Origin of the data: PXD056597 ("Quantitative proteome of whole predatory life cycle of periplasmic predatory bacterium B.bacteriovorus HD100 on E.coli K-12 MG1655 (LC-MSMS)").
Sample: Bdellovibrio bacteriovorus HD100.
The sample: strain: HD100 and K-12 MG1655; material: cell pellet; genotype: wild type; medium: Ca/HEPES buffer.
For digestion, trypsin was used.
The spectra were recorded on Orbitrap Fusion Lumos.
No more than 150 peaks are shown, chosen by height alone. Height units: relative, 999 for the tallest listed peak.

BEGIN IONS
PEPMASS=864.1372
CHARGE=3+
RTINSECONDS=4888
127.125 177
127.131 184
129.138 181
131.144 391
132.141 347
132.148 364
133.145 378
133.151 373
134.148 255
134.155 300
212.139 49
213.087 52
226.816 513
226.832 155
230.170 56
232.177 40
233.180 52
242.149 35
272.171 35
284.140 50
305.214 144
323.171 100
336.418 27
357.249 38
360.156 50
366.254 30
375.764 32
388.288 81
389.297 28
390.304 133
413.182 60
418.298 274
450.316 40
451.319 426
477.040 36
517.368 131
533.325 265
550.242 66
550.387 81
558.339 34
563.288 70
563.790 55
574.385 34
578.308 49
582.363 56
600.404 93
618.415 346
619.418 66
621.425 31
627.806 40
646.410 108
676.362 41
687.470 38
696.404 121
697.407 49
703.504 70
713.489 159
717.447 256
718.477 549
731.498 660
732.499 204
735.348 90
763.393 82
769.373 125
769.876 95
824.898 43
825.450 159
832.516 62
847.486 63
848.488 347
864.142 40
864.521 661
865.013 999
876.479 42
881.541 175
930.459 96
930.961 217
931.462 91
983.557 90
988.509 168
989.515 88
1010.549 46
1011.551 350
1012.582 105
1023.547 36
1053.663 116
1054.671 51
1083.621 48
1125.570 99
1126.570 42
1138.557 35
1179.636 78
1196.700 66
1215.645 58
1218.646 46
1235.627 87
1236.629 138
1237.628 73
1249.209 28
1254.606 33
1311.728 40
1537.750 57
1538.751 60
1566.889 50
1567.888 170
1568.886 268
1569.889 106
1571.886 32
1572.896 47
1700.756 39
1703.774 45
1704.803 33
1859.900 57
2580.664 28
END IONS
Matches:
1. [+304.2071]-LVTLPPQPWEHYENMK[+304.2071] [99%]
Modified residues: a TMTpro tag on the N-terminus and a TMTpro tag on K16
Chemical formula: C108[13C]14H186N24[15N]4O31S
Theoretical neutral mass: 2589.3911 Da
Precursor error: -0.5 ppm
Cleavages seen: 12 of 15
Protein's organism: Bdellovibrio bacteriovorus
Measured neutral mass: 2589.390 Da
Matched peaks:
* 451.319 = y1
* 582.363 = y2
* 696.404 = y3
* 825.450 = y4
* 988.509 = y5
* 1125.570 = y6
* 563.288 = y6 2+
* 1254.606 = y7
* 627.806 = y7 2+
* 1537.750 = y9
* 769.373 = y9 2+
* 1859.900 = y12
* 930.459 = y12 2+
* 418.298 = b1
* 517.368 = b2
* 618.415 = b3
* 731.498 = b4
* 1053.663 = b7
* 824.898 = y10-NH3 2+
* 600.404 = b3-H2O
* 713.489 = b4-H2O
* 390.304 = a1
* 703.504 = a4
* 864.142 = precursor 3+
* 323.171 = int(PPQ)
* 413.182 = int(PWE)
* 550.242 = int(PWEH)
* 735.348 = int(PPQPWE)
* 305.214 = intact tag
* 127.125 = reporter ion
* 127.131 = reporter ion
* 129.138 = reporter ion
* 131.144 = reporter ion
* 132.141 = reporter ion
* 132.148 = reporter ion
* 133.145 = reporter ion
* 133.151 = reporter ion
* 134.148 = reporter ion
* 134.155 = reporter ion
* 563.790 = y6 2+ iso1
* 619.418 = b3 iso1
* 697.407 = y3 iso1
* 732.499 = b4 iso1
* 769.876 = y9 2+ iso1
* 989.515 = y5 iso1
* 1054.671 = b7 iso1
* 1126.570 = y6 iso1
* 1538.751 = y9 iso1
Further peaks fit a co-eluting peptide: [+304.2071]-IDLAMYPAVK[+304.2071] (2+), giving b2 533.325, y2 550.387, y3 621.425, b3 646.410, b4 717.447, y4 718.477, b5 848.488, y5 881.541, b6 1011.551, y6 1012.582, y7 1083.621, b8 1179.636, y8 1196.700, y9 1311.728